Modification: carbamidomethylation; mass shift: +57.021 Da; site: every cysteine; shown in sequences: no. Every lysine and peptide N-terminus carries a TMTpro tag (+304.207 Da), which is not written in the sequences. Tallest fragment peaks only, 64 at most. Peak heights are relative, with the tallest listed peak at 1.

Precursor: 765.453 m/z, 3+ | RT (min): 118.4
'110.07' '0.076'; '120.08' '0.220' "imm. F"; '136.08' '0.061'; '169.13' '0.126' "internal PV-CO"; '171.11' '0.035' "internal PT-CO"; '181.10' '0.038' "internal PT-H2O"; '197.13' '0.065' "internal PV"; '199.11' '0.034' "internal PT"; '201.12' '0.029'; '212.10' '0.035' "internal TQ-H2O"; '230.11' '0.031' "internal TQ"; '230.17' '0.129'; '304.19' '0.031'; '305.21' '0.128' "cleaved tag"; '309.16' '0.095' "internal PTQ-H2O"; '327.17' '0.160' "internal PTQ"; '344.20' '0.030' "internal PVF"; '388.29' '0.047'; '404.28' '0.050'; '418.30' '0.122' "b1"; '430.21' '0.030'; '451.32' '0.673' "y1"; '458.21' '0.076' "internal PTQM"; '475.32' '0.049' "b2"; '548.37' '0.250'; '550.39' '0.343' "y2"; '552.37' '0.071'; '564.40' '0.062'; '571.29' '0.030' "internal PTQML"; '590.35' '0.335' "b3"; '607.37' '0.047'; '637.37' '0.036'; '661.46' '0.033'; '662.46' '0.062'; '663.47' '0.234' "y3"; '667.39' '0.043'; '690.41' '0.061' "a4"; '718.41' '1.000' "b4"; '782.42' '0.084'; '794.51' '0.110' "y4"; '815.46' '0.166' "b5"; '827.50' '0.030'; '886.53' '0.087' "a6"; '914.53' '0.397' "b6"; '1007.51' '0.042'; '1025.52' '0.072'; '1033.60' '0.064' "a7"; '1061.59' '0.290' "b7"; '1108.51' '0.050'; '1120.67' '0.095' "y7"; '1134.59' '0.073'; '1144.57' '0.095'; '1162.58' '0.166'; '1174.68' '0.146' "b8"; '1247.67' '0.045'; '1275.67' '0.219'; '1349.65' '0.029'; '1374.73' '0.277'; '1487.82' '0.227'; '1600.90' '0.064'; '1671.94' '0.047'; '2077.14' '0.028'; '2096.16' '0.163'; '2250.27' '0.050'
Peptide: LGDQPVFLPTQMLVK, high, 99%
Monoisotopic mass: 2293.3365 Da; Share of listed intensity explained: 65%; Bonds covered: 12 of 14; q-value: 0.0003; Taxon: Mus musculus

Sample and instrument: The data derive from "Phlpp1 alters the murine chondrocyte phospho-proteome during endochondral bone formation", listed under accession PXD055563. The sample comes from Mus musculus. Experimental condition: material: chondrocytes; extract: total protein (unenriched); fraction: 07. Proteolytic enzyme: trypsin. The mass spectrometer was Orbitrap Fusion Lumos.